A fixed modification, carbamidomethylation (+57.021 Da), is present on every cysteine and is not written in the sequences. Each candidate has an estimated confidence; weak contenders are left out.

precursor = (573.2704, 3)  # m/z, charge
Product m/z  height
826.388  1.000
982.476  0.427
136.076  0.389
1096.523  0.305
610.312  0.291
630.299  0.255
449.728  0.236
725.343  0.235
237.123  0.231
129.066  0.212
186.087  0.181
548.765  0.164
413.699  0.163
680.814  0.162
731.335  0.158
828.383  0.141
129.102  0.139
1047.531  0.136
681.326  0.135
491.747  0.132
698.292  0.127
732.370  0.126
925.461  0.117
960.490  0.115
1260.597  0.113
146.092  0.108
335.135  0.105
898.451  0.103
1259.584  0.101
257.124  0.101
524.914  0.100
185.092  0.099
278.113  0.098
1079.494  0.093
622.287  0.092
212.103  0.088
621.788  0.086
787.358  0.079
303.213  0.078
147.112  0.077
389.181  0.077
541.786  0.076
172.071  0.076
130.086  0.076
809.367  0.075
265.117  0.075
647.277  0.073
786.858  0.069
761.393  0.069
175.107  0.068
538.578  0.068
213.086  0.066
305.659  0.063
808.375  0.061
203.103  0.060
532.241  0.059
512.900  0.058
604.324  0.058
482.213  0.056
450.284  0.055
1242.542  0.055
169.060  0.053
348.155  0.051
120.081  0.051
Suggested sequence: AGQTTYNGVTDCFRK
Confidence in the match: 0.99
PTMs: only the fixed ones | Chemical formula: C72H112N22O25S | Mass error: +0.2 ppm | Share of listed intensity explained: 75% | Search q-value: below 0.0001 | Source protein: Electrogenic aspartate/glutamate antiporter SLC25A13, mitochondrial (Slc25a13, Q9QXX4) | Residues: 555-569 | Residues whose order the peaks leave open: A1-G2
Annotated peaks: 120.081: F immonium | 129.066: b2 | 129.102: y1-H2O | 130.086: y1-NH3 | 136.076: Y immonium | 147.112: y1 | 172.071: int NG | 175.107: int TT-CO | 185.092: int TT-H2O | 186.087: int GQ | 203.103: int TT | 237.123: int TY-CO | 257.124: b3 | 265.117: int TY | 278.113: int YN | 303.213: y2 | 305.659: y4^2+ | 335.135: int YNG | 413.699: y6^2+ | 450.284: y3 | 491.747: y8^2+ | 548.765: y9^2+ | 610.312: y4 | 621.788: y10-NH3^2+ | 622.287: b6 | 630.299: y10^2+ | 680.814: y11^2+ | 725.343: y5 | 731.335: y12^2+ | 786.858: y13-NH3^2+ | 787.358: y13-NH3^2+ iso1 | 808.375: y6-H2O | 809.367: y6-NH3 | 826.388: y6 | 925.461: y7 | 982.476: y8 | 1079.494: y9-NH3 | 1096.523: y9 | 1242.542: y10-NH3 | 1259.584: y10 | 1260.597: y10 iso1

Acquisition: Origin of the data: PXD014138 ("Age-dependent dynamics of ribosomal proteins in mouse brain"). The origin of the sample is Mus musculus. Recorded for this sample: strain: CD-1 IGS. Cleavage enzyme: trypsin. Data were collected on Orbitrap Fusion.